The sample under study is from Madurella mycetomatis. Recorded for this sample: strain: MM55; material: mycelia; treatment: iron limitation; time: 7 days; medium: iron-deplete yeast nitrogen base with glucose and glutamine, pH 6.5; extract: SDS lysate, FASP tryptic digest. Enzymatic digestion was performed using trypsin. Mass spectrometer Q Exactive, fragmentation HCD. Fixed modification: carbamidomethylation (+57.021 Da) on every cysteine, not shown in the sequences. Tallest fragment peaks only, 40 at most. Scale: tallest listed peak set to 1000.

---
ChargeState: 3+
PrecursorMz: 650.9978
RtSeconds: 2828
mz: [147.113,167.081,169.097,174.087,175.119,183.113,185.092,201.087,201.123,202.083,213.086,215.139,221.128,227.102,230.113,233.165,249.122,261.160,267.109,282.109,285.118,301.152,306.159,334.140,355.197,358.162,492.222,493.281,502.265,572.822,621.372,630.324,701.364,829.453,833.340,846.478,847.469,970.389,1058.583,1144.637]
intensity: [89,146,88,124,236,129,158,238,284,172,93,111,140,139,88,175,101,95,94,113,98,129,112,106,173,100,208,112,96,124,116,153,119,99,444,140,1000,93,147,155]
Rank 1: NSTFLEDPSIPEKFQAK (highly likely)
Theoretical neutral mass: 1949.9735 Da | Explained intensity: 46% | Bonds covered: 6 of 16 | Precursor neutral mass: 1949.972 Da | Order not fixed by the main ion series: N1-S2, T3-D7, P8-I10, P11-E12, F14-A16
Annotated peaks: y1 147.11; a2 174.09; y2-NH3 201.12; b2 202.08; b3-H2O 285.12; internal-PEK 355.20; internal-LED 358.16; y4 493.28; internal-PEKF 502.27; y10^2 572.82; y5 621.37; internal-PEKFQ 630.32; internal-PEKFQA 701.36; y7-H2O 829.45; y7 847.47; y10 1144.64